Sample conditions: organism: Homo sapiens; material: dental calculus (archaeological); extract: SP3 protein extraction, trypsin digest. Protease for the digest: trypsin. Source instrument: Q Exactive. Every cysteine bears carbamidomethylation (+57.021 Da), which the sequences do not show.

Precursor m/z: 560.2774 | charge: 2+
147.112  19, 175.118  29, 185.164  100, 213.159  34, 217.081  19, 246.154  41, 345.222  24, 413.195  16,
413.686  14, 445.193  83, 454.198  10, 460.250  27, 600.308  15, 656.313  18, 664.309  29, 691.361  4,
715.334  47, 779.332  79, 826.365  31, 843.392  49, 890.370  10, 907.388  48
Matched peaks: 175.118 is y1 +R; 246.154 is y2 +A; 345.222 is y3 +V; 460.250 is y4 +D; 664.309 is y6 +GM(ox); 779.332 is y7 +D; 907.388 is y8 +Q; 454.198 is y8++; 213.159 is b2 +LV; 600.308 is y6-CH4SO; 715.334 is y7-CH4SO; 843.392 is y8-CH4SO; 890.370 is y8-NH3; 445.193 is y8-H2O++; 185.164 is a2
Peptide: LVQDGM(ox)DVAR
Reliability: confident
Modified residues: oxidation on M6; Chemical formula: C45H78N14O17S; Monoisotopic mass: 1118.5390 Da; Mass error: +1.1 ppm; Bonds covered: 7 of 9; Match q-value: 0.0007; Precursor neutral mass: 1118.540 Da